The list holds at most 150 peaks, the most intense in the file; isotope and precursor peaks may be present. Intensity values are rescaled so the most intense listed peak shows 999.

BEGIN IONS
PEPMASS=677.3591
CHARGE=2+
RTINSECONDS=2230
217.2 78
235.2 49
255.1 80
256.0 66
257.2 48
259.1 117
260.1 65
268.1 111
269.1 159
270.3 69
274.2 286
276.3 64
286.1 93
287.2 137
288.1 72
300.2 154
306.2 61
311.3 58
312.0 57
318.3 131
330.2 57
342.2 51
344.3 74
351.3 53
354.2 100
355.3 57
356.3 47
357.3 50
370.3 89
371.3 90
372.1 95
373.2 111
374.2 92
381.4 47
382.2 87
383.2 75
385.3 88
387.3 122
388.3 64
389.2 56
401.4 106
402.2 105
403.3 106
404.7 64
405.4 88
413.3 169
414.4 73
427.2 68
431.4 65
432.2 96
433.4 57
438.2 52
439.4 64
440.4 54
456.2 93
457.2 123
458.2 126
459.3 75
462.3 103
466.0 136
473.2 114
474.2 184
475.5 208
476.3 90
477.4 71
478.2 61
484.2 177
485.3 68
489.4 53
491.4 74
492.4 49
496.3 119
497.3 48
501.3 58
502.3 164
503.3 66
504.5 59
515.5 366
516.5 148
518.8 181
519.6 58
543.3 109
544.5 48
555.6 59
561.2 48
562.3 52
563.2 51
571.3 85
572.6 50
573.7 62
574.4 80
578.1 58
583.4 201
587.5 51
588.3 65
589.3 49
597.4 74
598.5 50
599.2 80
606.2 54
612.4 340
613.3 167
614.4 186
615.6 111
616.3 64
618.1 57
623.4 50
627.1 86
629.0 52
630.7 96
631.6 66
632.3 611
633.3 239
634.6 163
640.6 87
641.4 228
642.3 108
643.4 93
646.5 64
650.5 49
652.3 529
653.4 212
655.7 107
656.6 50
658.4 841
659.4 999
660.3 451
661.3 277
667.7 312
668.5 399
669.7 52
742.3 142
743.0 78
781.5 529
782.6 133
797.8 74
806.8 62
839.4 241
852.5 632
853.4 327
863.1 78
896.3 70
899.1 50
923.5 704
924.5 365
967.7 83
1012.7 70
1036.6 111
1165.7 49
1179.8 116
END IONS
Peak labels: 274.2: y2; 387.3: y3; 458.2: y4; 515.5: y5; 652.3: y6; 781.5: y7; 852.5: y8; 923.5: y9; 462.3: y9++; 1036.6: y10; 518.8: y10++; 1165.7: y11; 583.4: y11++; 502.3: b5; 839.4: b8; 896.3: b9; 370.3: y3-NH3; 300.2: b3-H2O; 413.3: b4-H2O; 484.2: b5-H2O; 403.3: a4; 474.2: a5; 668.5: p-H2O++; 485.3: b5-H2O 13C; 503.3: b5 13C; 516.5: y5 13C; 653.4: y6 13C; 782.6: y7 13C; 853.4: y8 13C; 924.5: y9 13C
Possible identities:
* TSEIAAEHGAIVR, 99%
Modified residues: none
Calculated monoisotopic mass: 1352.7048 Da
Precursor error: -0.9 ppm
Bonds covered: 10 of 12
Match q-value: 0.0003
Order taken from the database: T1-S2, V12-R13

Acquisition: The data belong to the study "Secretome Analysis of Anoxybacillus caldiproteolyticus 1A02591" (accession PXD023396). Species of origin: Thermaerobacillus caldiproteolyticus. Culture supernatant after 12 h at 55°C in casein medium; proteins precipitated with TCA/acetone, denatured in guanidine-HCl, reduced, alkylated, trypsin digested, ZipTip C18 desalted; LC-MS/MS on LTQ Orbitrap Elite. The protease here was trypsin. Acquired on LTQ Orbitrap Elite with CID. Fragment tolerance: 0.5 m/z.